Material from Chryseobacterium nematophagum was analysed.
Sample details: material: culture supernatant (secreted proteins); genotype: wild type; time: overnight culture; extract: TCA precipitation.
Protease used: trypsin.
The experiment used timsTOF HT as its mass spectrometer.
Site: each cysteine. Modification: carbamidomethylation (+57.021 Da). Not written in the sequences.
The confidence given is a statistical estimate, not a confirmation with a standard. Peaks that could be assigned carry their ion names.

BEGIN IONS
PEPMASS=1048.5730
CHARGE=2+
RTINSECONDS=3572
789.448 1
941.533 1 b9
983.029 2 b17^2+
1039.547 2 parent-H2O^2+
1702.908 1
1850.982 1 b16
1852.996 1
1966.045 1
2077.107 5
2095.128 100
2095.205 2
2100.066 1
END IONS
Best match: SAELLKDALTQYKLEFNL
Est. probability: 0.60
Observed mass: 2095.131 Da